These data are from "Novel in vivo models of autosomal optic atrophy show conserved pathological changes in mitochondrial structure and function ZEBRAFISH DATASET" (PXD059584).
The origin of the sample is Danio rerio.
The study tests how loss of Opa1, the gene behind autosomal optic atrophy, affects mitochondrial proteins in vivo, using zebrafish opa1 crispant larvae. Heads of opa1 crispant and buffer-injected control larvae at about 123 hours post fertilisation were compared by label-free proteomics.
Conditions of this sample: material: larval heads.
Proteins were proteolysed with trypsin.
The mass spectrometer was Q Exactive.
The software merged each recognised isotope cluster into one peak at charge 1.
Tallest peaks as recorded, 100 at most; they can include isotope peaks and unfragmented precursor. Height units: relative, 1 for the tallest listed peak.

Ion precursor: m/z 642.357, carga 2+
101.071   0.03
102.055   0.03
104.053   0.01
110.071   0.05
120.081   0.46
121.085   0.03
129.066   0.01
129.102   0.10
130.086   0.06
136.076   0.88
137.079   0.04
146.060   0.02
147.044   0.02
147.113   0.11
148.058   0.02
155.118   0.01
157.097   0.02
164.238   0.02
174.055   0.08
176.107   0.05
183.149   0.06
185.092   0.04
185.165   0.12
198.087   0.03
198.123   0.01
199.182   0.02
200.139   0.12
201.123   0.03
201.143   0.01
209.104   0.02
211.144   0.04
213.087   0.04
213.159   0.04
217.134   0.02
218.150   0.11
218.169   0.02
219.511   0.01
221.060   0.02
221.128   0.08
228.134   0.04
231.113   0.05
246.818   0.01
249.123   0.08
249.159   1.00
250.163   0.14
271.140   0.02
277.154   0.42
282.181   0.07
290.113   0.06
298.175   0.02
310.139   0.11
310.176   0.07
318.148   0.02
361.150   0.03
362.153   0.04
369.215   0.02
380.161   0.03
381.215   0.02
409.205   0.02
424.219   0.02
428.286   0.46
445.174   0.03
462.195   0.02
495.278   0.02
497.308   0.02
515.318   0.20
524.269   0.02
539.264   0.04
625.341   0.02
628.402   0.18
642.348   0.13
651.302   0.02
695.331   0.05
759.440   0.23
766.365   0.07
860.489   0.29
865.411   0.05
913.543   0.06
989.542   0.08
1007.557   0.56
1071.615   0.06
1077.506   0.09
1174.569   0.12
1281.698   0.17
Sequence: YIFTMLSPLAK
Assignment confidence: high, 99%
Molecular formula: C62H98N12O15S | Intensity explained: 75% | Protein match: DNA topoisomerase 2 (top2b, Q1LUT2) | Precursor neutral mass: 1282.699 Da | Order not shown by the fragments: Y1-I2, P8-L9
Fragment ions: 104.053 (immonium M), 120.081 (immonium F), 121.085 (immonium F isotope), 129.102 (y1-H2O), 130.086 (y1-NH3), 136.076 (immonium Y), 137.079 (immonium Y isotope), 147.113 (y1), 157.097 (internal SP-CO), 183.149 (internal PL-CO), 185.092 (internal SP), 200.139 (y2-H2O), 201.123 (y2-NH3), 201.143 (y2-H2O isotope), 211.144 (internal PL), 218.150 (y2), 221.128 (internal FT-CO), 231.113 (internal FT-H2O), 249.123 (internal FT), 249.159 (a2), 250.163 (a2 isotope), 277.154 (b2), 282.181 (internal PLA), 298.175 (internal LSP), 362.153 (internal FTM-H2O), 369.215 (internal SPLA), 380.161 (internal FTM), 424.219 (b3), 428.286 (y4), 495.278 (y9-H2O++), 497.308 (y5-H2O), 515.318 (y5), 628.402 (y6), 759.440 (y7), 860.489 (y8), 989.542 (y9-H2O), 1007.557 (y9)